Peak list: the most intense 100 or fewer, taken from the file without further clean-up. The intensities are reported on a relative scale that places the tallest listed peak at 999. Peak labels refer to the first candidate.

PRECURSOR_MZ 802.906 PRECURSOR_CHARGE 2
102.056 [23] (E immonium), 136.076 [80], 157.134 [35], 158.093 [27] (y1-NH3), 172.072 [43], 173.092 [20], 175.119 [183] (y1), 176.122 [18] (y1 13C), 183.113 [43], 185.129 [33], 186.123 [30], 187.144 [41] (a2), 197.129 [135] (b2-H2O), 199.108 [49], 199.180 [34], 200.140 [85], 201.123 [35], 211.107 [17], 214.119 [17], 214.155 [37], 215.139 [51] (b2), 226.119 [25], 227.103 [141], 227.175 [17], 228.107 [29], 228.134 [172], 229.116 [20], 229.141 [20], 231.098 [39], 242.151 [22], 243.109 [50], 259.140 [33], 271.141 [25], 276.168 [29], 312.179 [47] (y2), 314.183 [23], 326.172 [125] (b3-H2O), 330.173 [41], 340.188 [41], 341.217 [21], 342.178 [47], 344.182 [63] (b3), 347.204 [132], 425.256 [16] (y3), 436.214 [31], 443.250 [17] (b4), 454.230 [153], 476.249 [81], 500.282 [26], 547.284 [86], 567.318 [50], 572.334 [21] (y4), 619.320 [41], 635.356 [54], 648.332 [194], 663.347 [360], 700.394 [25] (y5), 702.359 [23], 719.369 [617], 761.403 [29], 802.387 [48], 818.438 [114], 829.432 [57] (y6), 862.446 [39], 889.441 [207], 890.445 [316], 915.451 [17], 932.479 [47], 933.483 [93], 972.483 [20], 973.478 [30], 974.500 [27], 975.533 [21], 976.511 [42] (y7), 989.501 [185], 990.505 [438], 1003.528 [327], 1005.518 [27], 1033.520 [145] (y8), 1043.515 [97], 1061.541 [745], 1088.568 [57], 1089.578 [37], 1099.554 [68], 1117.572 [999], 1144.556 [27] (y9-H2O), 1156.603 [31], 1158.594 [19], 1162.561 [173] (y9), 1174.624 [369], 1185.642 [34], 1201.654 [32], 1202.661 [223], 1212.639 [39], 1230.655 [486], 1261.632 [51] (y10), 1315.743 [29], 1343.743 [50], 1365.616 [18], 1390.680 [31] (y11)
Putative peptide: LTEVEGFEQFLHR, probable
PTMs: none
Chemical formula: C73H109N19O22
Bond coverage: 11 of 12
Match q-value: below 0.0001
From protein: 2-oxoglutarate dehydrogenase E1 component (odhA, P23129)
Protein positions: 195-207
Measured neutral mass: 1603.797 Da

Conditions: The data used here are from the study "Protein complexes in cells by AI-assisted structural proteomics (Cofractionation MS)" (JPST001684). Sample organism: Bacillus subtilis subsp. subtilis str. 168. The sample: strain: 168. Proteolytic enzyme: trypsin. For these measurements the instrument was Q Exactive.